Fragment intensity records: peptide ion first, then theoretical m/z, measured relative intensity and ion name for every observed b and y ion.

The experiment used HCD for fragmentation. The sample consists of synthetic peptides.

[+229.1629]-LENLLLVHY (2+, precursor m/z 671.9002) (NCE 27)
[
picco 319.14: 79 <y2>
picco 343.25: 1 <b1>
picco 418.21: 14 <y3>
picco 472.30: 2 <b2>
picco 531.29: 5 <y4>
picco 581.36: 63 <b8++>
picco 586.34: 3 <b3>
picco 699.42: 14 <b4>
picco 812.51: 32 <b5>
picco 925.59: 59 <b6>
picco 1024.66: 100 <b7>
]

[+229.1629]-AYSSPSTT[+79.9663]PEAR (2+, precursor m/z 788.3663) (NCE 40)
[
picco 175.12: 32 <y1>
picco 246.16: 75 <y2>
picco 301.21: 45 <b1>
picco 375.20: 2 <y3>
picco 464.27: 28 <b2>
picco 472.25: 100 <y4>
picco 551.30: 26 <b3>
picco 638.33: 45 <b4>
picco 822.42: 16 <b6>
picco 923.47: 5 <b7>
]

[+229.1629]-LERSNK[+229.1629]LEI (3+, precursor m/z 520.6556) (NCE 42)
[
picco 132.10: 29 <y1>
picco 314.70: 46 <b3++>
picco 343.25: 78 <b1>
picco 415.24: 15 <b5++>
picco 472.30: 100 <b2>
picco 544.83: 34 <y7++>
picco 609.36: 59 <y8++>
picco 628.40: 32 <b3>
picco 715.43: 24 <b4>
picco 829.47: 78 <b5>
picco 845.53: 15 <y5>
picco 932.56: 29 <y6>
]

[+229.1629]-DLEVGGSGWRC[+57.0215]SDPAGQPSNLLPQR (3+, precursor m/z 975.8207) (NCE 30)
[
picco 345.20: 9 <b1>
picco 400.23: 9 <y3>
picco 587.32: 9 <b3>
picco 824.88: 100 <b13++>
picco 924.53: 9 <y8>
picco 944.49: 18 <b8>
picco 1277.70: 73 <y12>
]

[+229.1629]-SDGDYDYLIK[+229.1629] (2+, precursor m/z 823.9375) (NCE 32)
[
picco 317.20: 13 <b1>
picco 376.28: 91 <y1>
picco 432.23: 58 <b2>
picco 489.25: 5 <b3>
picco 489.36: 38 <y2>
picco 602.44: 20 <y3>
picco 604.28: 72 <b4>
picco 765.51: 68 <y4>
picco 767.34: 12 <b5>
picco 880.53: 12 <y5>
picco 882.37: 100 <b6>
picco 1043.60: 39 <y6>
picco 1045.43: 39 <b7>
picco 1158.52: 47 <b8>
picco 1215.65: 27 <y8>
picco 1271.60: 32 <b9>
picco 1330.67: 8 <y9>
]

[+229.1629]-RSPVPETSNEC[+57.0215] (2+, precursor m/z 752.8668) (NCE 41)
[
picco 179.05: 100 <y1>
picco 308.09: 12 <y2>
picco 383.74: 26 <b5++>
picco 386.27: 53 <b1>
picco 422.13: 4 <y3>
picco 448.26: 77 <b6++>
picco 473.30: 17 <b2>
picco 498.79: 34 <b7++>
picco 542.30: 39 <b8++>
picco 570.36: 14 <b3>
picco 599.32: 58 <b9++>
picco 663.85: 26 <b10++>
picco 669.42: 84 <b4>
picco 836.31: 13 <y7>
picco 895.52: 32 <b6>
picco 996.57: 6 <b7>
picco 1083.60: 9 <b8>
picco 1197.64: 10 <b9>
]

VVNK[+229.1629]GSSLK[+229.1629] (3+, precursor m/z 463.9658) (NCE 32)
[
picco 199.14: 18 <b2>
picco 313.19: 3 <b3>
picco 335.73: 2 <b4++>
picco 376.28: 34 <y1>
picco 489.36: 19 <y2>
picco 539.36: 24 <y6++>
picco 576.39: 28 <y3>
picco 596.38: 100 <y7++>
picco 645.91: 9 <y8++>
picco 663.42: 15 <y4>
picco 720.45: 31 <y5>
]

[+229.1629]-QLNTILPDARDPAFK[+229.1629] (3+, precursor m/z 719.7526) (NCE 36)
[
picco 346.22: 2 <y4++>
picco 358.23: 17 <b1>
picco 376.28: 11 <y1>
picco 471.31: 7 <b2>
picco 517.30: 100 <y7++>
picco 523.34: 7 <y2>
picco 585.36: 8 <b3>
picco 594.38: 3 <y3>
picco 623.34: 4 <y9++>
picco 676.40: 3 <b10++>
picco 679.89: 3 <y10++>
picco 686.40: 14 <b4>
picco 691.43: 34 <y4>
picco 733.91: 16 <b11++>
picco 736.43: 2 <y11++>
picco 786.95: 2 <y12++>
picco 799.49: 14 <b5>
picco 806.46: 5 <y5>
picco 843.97: 4 <y13++>
picco 900.51: 6 <y14++>
picco 912.57: 12 <b6>
picco 1033.60: 2 <y7>
picco 1124.65: 10 <b8>
picco 1245.68: 2 <y9>
]

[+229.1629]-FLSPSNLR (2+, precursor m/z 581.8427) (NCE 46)
[
picco 175.12: 100 <y1>
picco 288.20: 16 <y2>
picco 377.24: 86 <b1>
picco 402.25: 6 <y3>
picco 489.28: 3 <y4>
picco 490.32: 65 <b2>
picco 577.35: 91 <b3>
picco 586.33: 24 <y5>
picco 673.36: 13 <y6>
picco 761.44: 16 <b5>
picco 786.45: 16 <y7>
picco 875.48: 10 <b6>
]